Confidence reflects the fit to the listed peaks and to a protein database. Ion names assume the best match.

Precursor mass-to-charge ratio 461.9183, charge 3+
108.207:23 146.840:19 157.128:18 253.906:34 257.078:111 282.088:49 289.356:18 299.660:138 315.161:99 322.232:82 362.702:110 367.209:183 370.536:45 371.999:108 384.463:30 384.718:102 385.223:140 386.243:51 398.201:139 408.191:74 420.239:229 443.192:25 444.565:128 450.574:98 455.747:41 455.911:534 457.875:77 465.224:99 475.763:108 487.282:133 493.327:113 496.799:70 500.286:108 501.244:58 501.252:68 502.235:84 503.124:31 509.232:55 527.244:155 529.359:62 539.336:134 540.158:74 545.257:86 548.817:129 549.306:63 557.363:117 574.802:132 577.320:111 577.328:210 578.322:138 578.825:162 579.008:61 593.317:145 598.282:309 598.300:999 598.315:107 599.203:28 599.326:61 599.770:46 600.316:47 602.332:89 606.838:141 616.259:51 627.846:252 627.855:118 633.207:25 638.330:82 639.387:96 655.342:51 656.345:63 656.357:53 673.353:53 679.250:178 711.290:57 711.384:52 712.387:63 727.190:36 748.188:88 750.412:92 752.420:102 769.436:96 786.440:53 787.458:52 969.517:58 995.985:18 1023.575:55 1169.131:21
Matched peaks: 501.244 y3, 598.300 y4, 711.384 y5, 420.239 y6++, 548.817 y8++, 577.320 y9++, 627.846 y10++, 545.257 b5, 673.353 b6, 786.440 b7, 475.763 y7-H2O++, 398.201 b4-H2O, 527.244 b5-H2O, 655.342 b6-H2O, 384.718 b7-H2O++, 593.317 b10-NH3++, 455.911 prec-H2O+++, 386.243 internal-KEK
What it could be: {"ETGKEKLPRYY": 0.99}
Chemical formula: C63H98N16O19
Calculated mass: 1382.7194 Da
Precursor mass error: +9.9 ppm
Intensity explained: 36%
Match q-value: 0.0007
From protein: Small ribosomal subunit protein uS17 (Rps11, P62281)
Taxon: Mus musculus
Order taken from the database: K4-E5, R9-Y11

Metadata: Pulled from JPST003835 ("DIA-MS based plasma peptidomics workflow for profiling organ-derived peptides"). Organism: Mus musculus. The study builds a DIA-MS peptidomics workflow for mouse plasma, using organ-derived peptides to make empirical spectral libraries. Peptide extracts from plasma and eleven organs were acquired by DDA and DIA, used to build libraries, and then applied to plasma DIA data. Experimental condition: material: liver; extract: endogenous peptide extract. Which protease was used? None; the peptides were measured undigested. Source instrument: timsTOF HT.